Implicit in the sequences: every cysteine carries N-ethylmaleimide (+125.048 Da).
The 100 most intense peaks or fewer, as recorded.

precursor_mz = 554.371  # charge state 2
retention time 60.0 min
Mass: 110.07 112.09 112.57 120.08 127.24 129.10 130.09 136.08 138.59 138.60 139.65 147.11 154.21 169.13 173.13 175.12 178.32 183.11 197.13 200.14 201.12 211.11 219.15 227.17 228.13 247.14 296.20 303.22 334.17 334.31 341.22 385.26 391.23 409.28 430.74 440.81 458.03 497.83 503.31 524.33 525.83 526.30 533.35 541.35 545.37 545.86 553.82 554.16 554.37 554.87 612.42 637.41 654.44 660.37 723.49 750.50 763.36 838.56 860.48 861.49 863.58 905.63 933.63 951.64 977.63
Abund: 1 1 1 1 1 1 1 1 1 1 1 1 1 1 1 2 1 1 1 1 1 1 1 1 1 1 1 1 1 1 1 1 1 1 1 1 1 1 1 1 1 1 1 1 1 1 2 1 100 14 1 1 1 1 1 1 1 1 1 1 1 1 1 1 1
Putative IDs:
1. LNLILRPIR - 99%
Mods: none | Theoretical neutral mass: 1106.7288 Da | Matched intensity: 90% | Cleavages seen: 7 of 8 | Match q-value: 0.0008 | Residues the ladder does not order: P7-I8
Fragment ions: 112.09 [imm R-NH3]; 175.12 [y1]; 200.14 [a2]; 211.11 [b2-NH3]; 227.17 [int LI]; 228.13 [b2]; 341.22 [b3]; 385.26 [y3]; 440.81 [y7²⁺]; 497.83 [y8²⁺]; 524.33 [y4-NH3]; 541.35 [y4]; 545.37 [parent-H2O²⁺]; 545.86 [parent-NH3²⁺]; 554.37 [parent²⁺]; 554.87 [parent²⁺ 13C]; 637.41 [y5-NH3]; 654.44 [y5]; 723.49 [b6]; 750.50 [y6-NH3]; 863.58 [y7-NH3]; 905.63 [a8]; 933.63 [b8]; 977.63 [y8-NH3]

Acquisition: Species in the dataset: Yarrowia lipolytica and Rhodotorula toruloides. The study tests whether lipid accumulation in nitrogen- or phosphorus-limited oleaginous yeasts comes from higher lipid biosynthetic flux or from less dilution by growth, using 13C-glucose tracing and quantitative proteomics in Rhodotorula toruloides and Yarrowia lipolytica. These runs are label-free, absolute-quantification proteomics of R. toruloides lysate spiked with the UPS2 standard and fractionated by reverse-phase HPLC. Recorded for this sample: strain: IFO0880; material: cells; method: label-free data-dependent acquisition, Orbitrap Fusion Lumos. Proteolytic enzyme: trypsin. MS/MS fragmentation: HCD.